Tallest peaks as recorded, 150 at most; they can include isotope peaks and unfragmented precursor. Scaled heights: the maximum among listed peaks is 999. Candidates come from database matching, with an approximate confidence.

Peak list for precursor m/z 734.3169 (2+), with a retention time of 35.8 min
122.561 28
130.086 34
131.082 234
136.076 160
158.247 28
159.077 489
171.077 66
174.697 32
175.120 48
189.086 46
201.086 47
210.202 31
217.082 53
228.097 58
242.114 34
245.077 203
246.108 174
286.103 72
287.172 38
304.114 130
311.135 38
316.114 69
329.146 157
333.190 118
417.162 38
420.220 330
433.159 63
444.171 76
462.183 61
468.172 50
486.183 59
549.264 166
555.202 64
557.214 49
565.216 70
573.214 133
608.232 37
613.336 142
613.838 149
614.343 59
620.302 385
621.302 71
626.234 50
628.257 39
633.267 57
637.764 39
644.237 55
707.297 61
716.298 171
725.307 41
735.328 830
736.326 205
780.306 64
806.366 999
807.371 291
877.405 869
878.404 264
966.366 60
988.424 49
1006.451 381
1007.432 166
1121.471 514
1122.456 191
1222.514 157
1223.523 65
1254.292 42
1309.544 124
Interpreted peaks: 175.12 [y1 +R], 333.19 [y3 +GT], 420.22 [y4 +S], 549.26 [y5 +E], 620.30 [y6 +A], 806.37 [y8 +AD], 877.41 [y9 +A], 1006.45 [y10 +E], 1121.47 [y11 +D], 1222.51 [y12 +T], 1309.54 [y13 +S], 159.08 [b2 +SA], 246.11 [b3 +S], 462.18 [b5 +TD], 988.42 [y10-H2O], 228.10 [b3-H2O], 329.15 [b4-H2O], 444.17 [b5-H2O], 573.21 [b6-H2O], 131.08 [a2], 725.31 [p-H2O(2+)], 171.08 [int ST-H2O], 189.09 [int ST], 201.09 [int EA], 217.08 [int TD], 245.08 [int DE], 286.10 [int STD-H2O], 304.11 [int STD], 316.11 [int DEA], 417.16 [int TDEA], 433.16 [int STDE], 621.30 [y6 13C], 807.37 [y8 13C], 878.40 [y9 13C], 1223.52 [y12 13C]
Best candidate: SASTDEAADAESGTR (0.99)
Modifications: none; Calculated mass: 1466.6121 Da; Intensity explained: 69%; Cleavages seen: 11 of 14; From protein: CDKN2A-interacting protein (CDKN2AIP, Q9NXV6); Location: 54-68; Protein's organism: Homo sapiens; Residues whose order the peaks leave open: S1-A2, A8-D9, G13-T14

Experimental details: Origin (species): Homo sapiens. The peptide ions were fragmented by HCD.